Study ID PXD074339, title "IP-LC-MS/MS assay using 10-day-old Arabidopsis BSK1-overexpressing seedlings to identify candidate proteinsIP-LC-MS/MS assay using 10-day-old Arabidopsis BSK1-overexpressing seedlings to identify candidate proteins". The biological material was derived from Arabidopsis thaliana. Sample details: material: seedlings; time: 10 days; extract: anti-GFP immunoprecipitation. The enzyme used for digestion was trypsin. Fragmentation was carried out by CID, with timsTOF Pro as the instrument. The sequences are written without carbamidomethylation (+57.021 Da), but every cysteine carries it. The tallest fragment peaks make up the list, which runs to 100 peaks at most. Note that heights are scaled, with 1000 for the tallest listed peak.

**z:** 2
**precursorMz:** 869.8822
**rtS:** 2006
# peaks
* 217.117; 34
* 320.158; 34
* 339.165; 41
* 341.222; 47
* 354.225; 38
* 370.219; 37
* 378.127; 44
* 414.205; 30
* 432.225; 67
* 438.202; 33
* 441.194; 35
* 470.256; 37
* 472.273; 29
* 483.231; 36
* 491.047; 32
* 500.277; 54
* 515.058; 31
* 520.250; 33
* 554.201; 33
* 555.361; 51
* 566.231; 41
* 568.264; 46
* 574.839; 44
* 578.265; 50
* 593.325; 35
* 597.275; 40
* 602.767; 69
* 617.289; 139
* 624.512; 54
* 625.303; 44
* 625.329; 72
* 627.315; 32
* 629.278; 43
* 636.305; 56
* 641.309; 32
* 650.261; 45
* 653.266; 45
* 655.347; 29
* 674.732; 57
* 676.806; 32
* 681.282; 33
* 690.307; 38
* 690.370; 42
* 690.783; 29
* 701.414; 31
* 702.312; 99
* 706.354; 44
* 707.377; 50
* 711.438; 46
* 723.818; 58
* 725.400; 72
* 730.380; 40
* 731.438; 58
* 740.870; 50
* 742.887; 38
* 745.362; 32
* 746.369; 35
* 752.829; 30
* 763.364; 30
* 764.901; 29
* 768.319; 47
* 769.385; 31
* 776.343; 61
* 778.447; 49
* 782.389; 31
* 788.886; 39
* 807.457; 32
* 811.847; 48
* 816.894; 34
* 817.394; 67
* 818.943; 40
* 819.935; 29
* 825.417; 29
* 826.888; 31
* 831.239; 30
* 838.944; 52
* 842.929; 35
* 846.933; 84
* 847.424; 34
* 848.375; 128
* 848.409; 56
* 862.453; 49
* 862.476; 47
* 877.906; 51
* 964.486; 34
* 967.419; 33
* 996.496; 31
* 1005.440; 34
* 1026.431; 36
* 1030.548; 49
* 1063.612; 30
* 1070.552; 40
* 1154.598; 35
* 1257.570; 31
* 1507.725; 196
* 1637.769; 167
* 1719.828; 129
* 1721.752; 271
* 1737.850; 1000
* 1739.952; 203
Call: TSFFNHDCLPNACR
ID confidence: 0.90
PTMs: only the fixed ones; Molecular formula: C73H107N23O23S2; Calculated monoisotopic mass: 1737.7352 Da; Measured neutral mass: 1737.750 Da
Annotated peaks: 617.289 [y5+] | 730.380 [y6+] | 1005.440 [y8+] | 702.312 [y11++] | 483.231 [b4+] | 597.275 [b5+]